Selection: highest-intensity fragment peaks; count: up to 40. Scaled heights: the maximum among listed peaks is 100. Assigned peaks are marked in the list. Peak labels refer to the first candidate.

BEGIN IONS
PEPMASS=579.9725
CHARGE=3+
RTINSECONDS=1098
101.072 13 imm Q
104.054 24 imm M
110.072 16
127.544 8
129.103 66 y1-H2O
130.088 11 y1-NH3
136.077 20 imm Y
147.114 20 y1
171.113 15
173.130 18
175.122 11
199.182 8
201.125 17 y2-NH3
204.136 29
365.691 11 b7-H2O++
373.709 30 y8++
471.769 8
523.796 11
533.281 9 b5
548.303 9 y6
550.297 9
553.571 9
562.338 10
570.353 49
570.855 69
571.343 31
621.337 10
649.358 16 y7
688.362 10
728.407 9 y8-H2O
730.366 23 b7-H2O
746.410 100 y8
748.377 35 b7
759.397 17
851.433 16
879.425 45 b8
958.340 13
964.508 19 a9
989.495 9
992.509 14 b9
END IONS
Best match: ARAAYQSMIPTTTGAAK - probable, 90%
Modified residues: none
Calculated monoisotopic mass: 1736.8880 Da
Intensity explained: 57%
Backbone bonds with an ion: 7 of 16
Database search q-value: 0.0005
Taxon: Acididesulfobacillus acetoxydans

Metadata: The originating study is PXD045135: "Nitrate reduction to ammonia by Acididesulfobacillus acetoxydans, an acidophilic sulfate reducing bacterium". The sample was prepared from Acididesulfobacillus acetoxydans. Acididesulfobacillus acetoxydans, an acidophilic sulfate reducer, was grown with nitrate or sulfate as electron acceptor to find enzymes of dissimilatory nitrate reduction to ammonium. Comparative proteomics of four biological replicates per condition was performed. Recorded for this sample: strain: DSM 29876; material: cells; medium: anoxic basal medium with glycerol and yeast extract; time: mid-exponential phase; treatment: sulfate as electron acceptor (20 mM sulfate). Proteolysis: trypsin. Measured on Orbitrap Exploris 480 (HCD).